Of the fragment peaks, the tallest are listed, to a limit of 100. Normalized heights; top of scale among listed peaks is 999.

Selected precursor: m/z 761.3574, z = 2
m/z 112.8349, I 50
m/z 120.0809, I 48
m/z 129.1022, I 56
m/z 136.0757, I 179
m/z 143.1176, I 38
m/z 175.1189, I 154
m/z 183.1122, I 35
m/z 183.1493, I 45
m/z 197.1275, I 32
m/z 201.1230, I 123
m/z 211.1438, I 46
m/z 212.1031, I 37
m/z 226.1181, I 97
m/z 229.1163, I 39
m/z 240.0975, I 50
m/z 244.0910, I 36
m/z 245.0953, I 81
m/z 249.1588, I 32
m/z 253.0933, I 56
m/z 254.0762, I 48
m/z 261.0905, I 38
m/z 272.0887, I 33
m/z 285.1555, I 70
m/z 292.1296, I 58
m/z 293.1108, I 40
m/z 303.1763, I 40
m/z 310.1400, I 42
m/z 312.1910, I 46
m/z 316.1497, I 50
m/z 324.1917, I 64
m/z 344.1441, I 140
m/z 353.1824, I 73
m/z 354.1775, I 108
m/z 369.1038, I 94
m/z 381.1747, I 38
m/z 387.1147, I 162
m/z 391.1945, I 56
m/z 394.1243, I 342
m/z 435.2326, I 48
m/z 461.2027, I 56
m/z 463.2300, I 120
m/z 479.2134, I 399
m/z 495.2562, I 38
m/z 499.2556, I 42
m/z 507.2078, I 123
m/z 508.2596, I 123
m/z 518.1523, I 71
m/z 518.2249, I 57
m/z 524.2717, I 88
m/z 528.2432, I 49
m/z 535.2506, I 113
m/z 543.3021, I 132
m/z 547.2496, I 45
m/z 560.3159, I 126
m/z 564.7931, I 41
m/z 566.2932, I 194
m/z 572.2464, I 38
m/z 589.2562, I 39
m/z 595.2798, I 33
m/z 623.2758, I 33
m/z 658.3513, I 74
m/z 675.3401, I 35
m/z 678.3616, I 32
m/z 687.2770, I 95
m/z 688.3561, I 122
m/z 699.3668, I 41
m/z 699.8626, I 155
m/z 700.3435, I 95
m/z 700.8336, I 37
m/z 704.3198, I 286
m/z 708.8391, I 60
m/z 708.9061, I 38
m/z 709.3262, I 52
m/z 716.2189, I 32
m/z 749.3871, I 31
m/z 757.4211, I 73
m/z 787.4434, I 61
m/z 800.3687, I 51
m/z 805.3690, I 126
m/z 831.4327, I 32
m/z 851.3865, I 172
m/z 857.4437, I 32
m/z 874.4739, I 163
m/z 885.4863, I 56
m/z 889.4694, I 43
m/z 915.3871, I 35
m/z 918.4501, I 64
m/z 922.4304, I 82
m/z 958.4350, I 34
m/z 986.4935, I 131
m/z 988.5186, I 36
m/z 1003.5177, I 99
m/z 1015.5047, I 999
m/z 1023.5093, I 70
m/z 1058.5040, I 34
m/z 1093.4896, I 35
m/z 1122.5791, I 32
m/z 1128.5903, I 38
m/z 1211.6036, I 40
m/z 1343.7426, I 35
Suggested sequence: YN(deam)DIPLTPSESER (very high, 98%)
Modifications: deamidation on N2 | Chemical formula: C65H100N16O26 | Calculated monoisotopic mass: 1520.6995 Da | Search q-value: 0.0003 | Measured neutral mass: 1520.700 Da
Ion assignments: immonium Y 136.0757, y1 175.1189, PLT internal 312.1910, N(deam)DI internal 344.1441, y3 391.1945, b3 394.1243, a4 479.2134, y9-H2O++ 499.2556, b4 507.2078, y9++ 508.2596, y10++ 564.7931, y5-H2O 589.2562, y6 704.3198, y7 805.3690, y8 918.4501, y9 1015.5047, y10 1128.5903

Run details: The study examines how naturally resistant marine Synechococcus cyanobacteria resist infection by specialist and generalist cyanophages, and whether resistance acts outside the cell (blocking entry) or inside it (arrest during infection). Proteomics was run on cyanobacterial cultures infected with cyanophages, plus an uninfected culture. Conditions of this sample: organism: Synechococcus; treatment: cyanophage infection. The digestion used trypsin. Fragmentation was carried out by HCD, with Q Exactive as the instrument.